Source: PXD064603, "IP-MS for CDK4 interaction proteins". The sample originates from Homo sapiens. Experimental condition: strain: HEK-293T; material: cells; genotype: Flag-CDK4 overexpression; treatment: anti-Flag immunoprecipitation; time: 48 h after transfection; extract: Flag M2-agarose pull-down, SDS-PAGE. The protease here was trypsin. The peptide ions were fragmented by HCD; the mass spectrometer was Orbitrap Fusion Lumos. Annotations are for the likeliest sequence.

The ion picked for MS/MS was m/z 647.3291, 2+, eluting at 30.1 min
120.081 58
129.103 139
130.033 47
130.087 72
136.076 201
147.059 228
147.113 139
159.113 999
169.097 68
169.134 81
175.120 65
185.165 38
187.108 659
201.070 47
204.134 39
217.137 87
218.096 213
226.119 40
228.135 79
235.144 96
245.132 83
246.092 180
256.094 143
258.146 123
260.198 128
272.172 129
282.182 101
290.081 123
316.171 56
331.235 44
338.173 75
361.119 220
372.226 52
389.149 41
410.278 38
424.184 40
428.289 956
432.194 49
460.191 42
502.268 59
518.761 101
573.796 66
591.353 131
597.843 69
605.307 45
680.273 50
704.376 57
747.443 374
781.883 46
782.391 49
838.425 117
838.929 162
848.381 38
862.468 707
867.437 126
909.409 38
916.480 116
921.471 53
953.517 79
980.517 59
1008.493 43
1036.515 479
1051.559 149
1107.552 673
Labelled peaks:
y1 +K 147.11
y2 +L 260.20
y3 +A 331.24
y4 +P 428.29
y5 +Y 591.35
y7 +VG 747.44
y8 +D 862.47
y9 +C[Propionamide] 1036.52
y9(2+) 518.76
y10 +A 1107.55
b2 +SV 187.11
b3 +A 258.15
b4 +C[Propionamide] 432.19
y1-H2O 129.10
y1-NH3 130.09
y4-H2O 410.28
b2-H2O 169.10
a2 159.11
internal-AC[Propionamide]-CO 218.10
internal-AC[Propionamide] 246.09
internal-PAL 282.18
internal-C[Propionamide]D 290.08
internal-AC[Propionamide]D 361.12
internal-C[Propionamide]DV 389.15
internal-VAC[Propionamide]D 460.19
imm. Y 136.08
Sequence: SVAC[Propionamide]DVGYPALK, 90%
Mods: propionamide on C4
Calculated monoisotopic mass: 1292.6435 Da
Intensity explained: 71%
Cleavages seen: 9 of 11
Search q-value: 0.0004
Observed mass: 1292.644 Da